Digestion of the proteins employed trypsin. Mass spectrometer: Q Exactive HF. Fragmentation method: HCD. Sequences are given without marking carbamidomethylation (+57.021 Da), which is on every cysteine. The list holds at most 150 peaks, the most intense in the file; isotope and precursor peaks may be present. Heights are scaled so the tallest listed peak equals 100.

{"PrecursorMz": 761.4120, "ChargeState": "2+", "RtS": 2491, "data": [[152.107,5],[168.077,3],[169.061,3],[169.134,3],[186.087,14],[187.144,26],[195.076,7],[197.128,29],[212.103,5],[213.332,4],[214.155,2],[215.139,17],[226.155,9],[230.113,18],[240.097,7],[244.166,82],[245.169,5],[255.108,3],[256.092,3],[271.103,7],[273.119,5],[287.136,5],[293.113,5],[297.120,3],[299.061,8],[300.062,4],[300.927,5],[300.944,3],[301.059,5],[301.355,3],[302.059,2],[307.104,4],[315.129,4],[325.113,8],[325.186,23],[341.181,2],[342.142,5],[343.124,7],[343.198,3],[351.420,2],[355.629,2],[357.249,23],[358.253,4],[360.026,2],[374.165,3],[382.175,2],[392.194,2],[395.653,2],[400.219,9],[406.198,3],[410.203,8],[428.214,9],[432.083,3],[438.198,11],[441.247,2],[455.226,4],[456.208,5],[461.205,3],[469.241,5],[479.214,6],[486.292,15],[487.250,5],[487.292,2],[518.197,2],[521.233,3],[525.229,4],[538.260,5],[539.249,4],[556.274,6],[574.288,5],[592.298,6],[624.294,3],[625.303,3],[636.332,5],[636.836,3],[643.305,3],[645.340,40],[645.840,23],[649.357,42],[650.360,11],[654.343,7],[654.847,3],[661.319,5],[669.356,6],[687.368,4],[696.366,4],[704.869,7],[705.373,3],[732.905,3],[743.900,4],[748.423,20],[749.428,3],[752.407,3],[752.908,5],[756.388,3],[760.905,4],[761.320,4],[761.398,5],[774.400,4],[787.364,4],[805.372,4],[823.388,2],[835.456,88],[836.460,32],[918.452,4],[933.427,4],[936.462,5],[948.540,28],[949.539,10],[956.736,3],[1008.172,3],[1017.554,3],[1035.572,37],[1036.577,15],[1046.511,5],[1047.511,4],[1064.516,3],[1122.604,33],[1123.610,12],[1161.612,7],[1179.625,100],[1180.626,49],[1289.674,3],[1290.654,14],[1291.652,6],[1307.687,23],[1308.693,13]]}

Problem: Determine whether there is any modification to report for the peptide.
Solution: None to report.

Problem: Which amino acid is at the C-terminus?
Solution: Lysine, K.

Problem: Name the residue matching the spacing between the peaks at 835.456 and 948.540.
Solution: Difference 113.084, in line with leucine or isoleucine (L/I) (residue mass 113.084).

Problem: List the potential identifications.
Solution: LTQGSSISVYELPK
Confidence: 99%
Lower-ranked matches: none

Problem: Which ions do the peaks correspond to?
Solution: y2 (244.17) | y3 (357.25) | y4 (486.29) | y5 (649.36) | y6 (748.42) | y7 (835.46) | y8 (948.54) | y9 (1035.57) | y10 (1122.60) | y11 (1179.63) | y12 (1307.69) | y12^2+ (654.34) | y13^2+ (704.87) | b2 (215.14) | b3 (343.20) | b4 (400.22) | b5 (487.25) | b6 (574.29) | b7 (687.37) | b8 (774.40) | y2-H2O (226.16) | y9-H2O (1017.55) | y11-H2O (1161.61) | y12-H2O (1289.67) | y12-NH3 (1290.65) | y12-H2O^2+ (645.34) | b2-H2O (197.13) | b3-H2O (325.19) | b5-H2O (469.24) | b6-H2O (556.27) | b7-H2O (669.36) | b8-H2O (756.39) | a2 (187.14) | precursor-H2O^2+ (752.41) | int QG (186.09) | int TQ-H2O (212.10) | int TQ (230.11) | int QGS-H2O (255.11) | int QGS (273.12) | int TQG (287.14) | int YE (293.11) | int TQGS (374.17) | int YEL (406.20) | int SVYE (479.21) | y2 iso1 (245.17) | y3 iso1 (358.25) | y4 iso1 (487.29) | y12-H2O^2+ iso1 (645.84) | y5 iso1 (650.36) | y12^2+ iso1 (654.85) | y13^2+ iso1 (705.37) | y6 iso1 (749.43) | precursor-H2O^2+ iso1 (752.91) | y7 iso1 (836.46) | y8 iso1 (949.54) | y9 iso1 (1036.58) | y10 iso1 (1123.61) | y11 iso1 (1180.63) | y12-NH3 iso1 (1291.65) | y12 iso1 (1308.69)

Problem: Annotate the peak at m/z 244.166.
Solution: Ion: y2. m/z: 244.166. Corresponds to the last 2 residues (PK), charge 1+.

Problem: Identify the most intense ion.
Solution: m/z 1179.625: y11, the last 11 residues (GSSISVYELPK), charge 1+.

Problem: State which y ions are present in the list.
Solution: y2, y3, y4, y5, y6, y7, y8, y9, y10, y11, y12 and y13.